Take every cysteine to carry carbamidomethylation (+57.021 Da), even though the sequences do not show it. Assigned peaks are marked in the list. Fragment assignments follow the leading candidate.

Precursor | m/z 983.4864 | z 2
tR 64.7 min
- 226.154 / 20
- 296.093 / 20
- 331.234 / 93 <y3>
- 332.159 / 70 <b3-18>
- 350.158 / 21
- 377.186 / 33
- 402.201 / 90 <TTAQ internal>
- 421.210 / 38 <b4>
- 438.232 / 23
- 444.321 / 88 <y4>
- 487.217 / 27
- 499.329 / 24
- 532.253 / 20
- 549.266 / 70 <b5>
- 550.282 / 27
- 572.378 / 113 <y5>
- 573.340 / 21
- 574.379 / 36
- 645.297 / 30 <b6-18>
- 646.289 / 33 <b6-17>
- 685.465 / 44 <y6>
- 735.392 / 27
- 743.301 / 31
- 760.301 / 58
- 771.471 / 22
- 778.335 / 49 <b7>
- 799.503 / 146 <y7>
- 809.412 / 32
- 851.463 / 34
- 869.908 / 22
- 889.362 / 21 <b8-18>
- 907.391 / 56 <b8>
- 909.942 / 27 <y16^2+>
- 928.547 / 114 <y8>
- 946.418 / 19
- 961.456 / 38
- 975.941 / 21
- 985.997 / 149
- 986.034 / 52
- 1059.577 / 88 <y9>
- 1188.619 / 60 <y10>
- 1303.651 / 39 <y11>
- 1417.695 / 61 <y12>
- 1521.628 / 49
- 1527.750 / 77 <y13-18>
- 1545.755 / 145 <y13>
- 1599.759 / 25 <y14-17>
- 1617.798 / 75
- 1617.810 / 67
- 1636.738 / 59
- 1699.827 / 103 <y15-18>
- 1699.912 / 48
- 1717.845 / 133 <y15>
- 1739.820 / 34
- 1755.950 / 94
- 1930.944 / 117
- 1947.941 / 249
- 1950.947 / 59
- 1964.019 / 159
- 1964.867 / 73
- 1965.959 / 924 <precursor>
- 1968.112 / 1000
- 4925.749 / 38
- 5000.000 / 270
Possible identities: {"FTTAQNDEMENLQILAK": "near certain"}
Monoisotopic mass: 1964.9513 Da
Precursor error: +3.5 ppm
Matched intensity: 46%
Bond coverage: 13 of 16
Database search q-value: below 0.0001
Order not shown by the fragments: T3-A4, L15-K17

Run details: The sample under study is from Adineta vaga. The sample: material: whole animal soluble protein extract. The digestion used trypsin. Spectra from timsTOF Pro.